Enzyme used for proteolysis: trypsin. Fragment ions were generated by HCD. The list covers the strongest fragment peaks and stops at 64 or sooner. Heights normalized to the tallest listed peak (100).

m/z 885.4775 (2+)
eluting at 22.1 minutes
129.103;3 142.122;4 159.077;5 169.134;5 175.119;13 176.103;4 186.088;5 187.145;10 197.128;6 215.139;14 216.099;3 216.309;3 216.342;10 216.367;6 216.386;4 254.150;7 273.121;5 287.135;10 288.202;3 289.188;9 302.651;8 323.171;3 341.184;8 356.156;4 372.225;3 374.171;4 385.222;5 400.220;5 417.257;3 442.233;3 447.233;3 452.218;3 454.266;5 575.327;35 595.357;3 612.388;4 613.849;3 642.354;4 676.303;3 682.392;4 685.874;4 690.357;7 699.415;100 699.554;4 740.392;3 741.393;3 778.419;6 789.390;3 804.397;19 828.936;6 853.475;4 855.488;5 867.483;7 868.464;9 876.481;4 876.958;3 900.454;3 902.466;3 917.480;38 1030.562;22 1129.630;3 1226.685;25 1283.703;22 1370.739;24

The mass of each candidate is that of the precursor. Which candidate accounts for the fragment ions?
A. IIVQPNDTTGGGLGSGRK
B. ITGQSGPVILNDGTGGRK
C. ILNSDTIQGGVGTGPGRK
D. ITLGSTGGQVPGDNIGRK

B: ITGQSGPVILNDGTGGRK. A count of matched b and y ions gives 1 for A, 19 for B, 1 for C and 3 for D.

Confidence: secure, 99%
Identified fragments:
417.257 → y4
575.327 → y6
690.357 → y7
804.397 → y8
917.480 → y9
1030.562 → y10
1129.630 → y11
1226.685 → y12
613.849 → y12^2
1283.703 → y13
642.354 → y13^2
1370.739 → y14
685.874 → y14^2
778.419 → y16^2
828.936 → y17^2
215.139 → b2
400.220 → b4
740.392 → b8
853.475 → b9
129.103 → y1-H2O
900.454 → y9-NH3
741.393 → y15-NH3^2
197.128 → b2-H2O
254.150 → b3-H2O
187.145 → a2
372.225 → a4
876.481 → parent-H2O^2
876.958 → parent-NH3^2
159.077 → internal TG
186.088 → internal GQ
216.099 → internal QS
273.121 → internal GQS
287.135 → internal TGQ
341.184 → internal SGPV